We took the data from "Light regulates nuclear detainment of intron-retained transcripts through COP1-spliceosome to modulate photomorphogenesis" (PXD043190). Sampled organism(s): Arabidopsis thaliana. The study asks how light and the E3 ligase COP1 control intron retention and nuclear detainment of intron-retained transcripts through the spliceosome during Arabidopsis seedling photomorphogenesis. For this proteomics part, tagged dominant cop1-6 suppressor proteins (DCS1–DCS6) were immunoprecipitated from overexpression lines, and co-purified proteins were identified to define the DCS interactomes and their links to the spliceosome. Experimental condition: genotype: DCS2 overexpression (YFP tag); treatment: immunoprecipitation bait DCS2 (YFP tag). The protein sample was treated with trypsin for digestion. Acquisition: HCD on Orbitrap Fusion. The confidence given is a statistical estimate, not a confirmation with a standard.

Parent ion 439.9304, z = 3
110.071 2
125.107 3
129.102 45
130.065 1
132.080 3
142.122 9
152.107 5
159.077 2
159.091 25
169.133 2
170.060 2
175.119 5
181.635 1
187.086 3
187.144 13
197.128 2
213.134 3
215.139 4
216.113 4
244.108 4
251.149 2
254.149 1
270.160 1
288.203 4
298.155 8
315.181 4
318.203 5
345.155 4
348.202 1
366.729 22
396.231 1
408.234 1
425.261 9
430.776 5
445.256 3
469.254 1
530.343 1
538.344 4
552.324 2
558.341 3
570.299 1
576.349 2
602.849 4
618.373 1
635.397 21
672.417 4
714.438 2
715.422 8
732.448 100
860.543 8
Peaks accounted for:
| m/z | ion |
|---|---|
| 175.119 | y1 +R |
| 288.203 | y2 +I |
| 425.261 | y3 +H |
| 213.134 | y3 2+ |
| 538.344 | y4 +L |
| 635.397 | y5 +P |
| 318.203 | y5 2+ |
| 732.448 | y6 +P |
| 366.729 | y6 2+ |
| 860.543 | y7 +K |
| 430.776 | y7 2+ |
| 552.324 | y9 2+ +GW |
| 602.849 | y10 2+ +T |
| 215.139 | b2 +LT |
| 408.234 | y3-NH3 |
| 618.373 | y5-NH3 |
| 715.422 | y6-NH3 |
| 197.128 | b2-H2O |
| 254.149 | b3-H2O |
| 187.144 | a2 |
| 159.077 | int(TG) |
| 216.113 | int(GW-CO) |
| 244.108 | int(GW) |
| 251.149 | int(LH) |
| 315.181 | int(WK) |
| 345.155 | int(TGW) |
| 348.202 | int(PLH) |
| 445.256 | int(PPLH) |
| 469.254 | int(GWKP) |
| 558.341 | int(PPLHI) |
| 110.071 | imm H |
| 159.091 | imm W |
Assignment: LTGWKPPLHIR - 99%
Error: -1.8 ppm
Cleavages seen: 9 of 10
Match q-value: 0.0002
Source protein: DEAD-box ATP-dependent RNA helicase 35 (RH35, Q9LU46)
Position in protein: 108-118
Taxon: Arabidopsis thaliana
Observed mass: 1316.769 Da
Residues whose order the peaks leave open: G3-W4